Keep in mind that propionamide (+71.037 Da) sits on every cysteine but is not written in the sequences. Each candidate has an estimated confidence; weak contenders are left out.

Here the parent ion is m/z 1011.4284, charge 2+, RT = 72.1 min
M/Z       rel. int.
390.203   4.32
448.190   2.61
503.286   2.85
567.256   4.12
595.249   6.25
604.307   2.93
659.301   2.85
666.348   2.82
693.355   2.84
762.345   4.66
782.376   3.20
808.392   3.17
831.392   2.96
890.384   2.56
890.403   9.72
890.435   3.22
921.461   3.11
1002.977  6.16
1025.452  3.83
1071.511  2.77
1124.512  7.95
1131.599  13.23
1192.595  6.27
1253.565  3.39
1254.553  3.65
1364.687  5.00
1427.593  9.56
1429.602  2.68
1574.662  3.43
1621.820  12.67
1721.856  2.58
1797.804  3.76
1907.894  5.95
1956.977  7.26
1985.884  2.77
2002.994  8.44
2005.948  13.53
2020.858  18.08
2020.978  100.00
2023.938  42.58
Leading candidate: GNEFFCEVDEDYIQDK
Match probability: 0.90
Alternative assignments: nothing close
Formula: C88H124N20O33S
Calculated mass: 2020.8360 Da
Mass error: +3.1 ppm
Explained intensity: 15%
From protein: Casein kinase II subunit beta (CSNK2B, P67870)
Location: 18-33
Species: Homo sapiens
Order not shown by the fragments: G1-F4, D9-D11, Q14-K16
Interpreted peaks: y(3)+ at 390.203, b(4)+ at 448.190, y(4)+ at 503.286, a(5)+ at 567.256, b(5)+ at 595.249, y(5)+ at 666.348, y(8)+ at 1025.452, y(9)+ at 1124.512, y(10)+ at 1253.565, y(11)+ at 1427.593, y(12)+ at 1574.662

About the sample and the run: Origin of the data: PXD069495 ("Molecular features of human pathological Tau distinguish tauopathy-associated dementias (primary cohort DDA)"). Origin (species): Homo sapiens. Sample conditions: material: cerebral cortex; clinical group: chronic traumatic encephalopathy; extract: sarkosyl-insoluble fraction. Enzymatic digestion was performed using trypsin. The spectra were recorded on timsTOF Pro.